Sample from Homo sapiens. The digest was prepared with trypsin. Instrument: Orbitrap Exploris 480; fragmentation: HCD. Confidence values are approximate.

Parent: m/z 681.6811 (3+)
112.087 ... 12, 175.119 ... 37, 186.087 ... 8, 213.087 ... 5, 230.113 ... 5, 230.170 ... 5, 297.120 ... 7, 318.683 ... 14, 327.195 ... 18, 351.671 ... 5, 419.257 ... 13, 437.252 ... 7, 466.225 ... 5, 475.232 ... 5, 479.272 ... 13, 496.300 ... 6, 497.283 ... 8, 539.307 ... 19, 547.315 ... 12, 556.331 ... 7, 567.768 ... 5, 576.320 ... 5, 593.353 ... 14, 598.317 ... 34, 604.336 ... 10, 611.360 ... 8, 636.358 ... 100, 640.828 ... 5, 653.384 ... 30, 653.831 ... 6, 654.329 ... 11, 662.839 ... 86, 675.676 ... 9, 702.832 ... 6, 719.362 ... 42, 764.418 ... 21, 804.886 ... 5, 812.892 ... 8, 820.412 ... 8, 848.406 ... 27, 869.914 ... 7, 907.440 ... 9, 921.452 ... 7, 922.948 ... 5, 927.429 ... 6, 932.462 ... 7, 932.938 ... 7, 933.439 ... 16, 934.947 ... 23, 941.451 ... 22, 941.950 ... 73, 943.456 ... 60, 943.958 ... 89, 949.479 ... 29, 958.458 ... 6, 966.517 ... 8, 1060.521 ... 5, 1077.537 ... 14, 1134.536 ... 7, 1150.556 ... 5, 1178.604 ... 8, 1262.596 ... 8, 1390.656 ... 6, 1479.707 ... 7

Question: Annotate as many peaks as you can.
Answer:
  175.119 y1
  556.331 y4
  653.384 y5
  327.195 y5^2
  966.517 y8
  598.317 y10^2
  662.839 y11^2
  812.892 y14^2
  419.257 b1
  547.315 b2
  604.336 b3
  719.362 b4
  848.406 b5
  1134.536 b8
  1262.596 b9
  1390.656 b10
  539.307 y4-NH3
  636.358 y5-NH3
  318.683 y5-NH3^2
  764.418 y6-NH3
  1178.604 y10-NH3
  653.831 y11-H2O^2
  654.329 y11-NH3^2
  820.412 a5
  675.676 parent-H2O^3
  186.087 QG internal
  230.113 TQ internal
  479.272 PPQR internal
  112.087 R-NH3 immonium

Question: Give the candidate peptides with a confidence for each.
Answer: [TMTpro]-NQGDETQGQQPPQRR
Match probability: 99%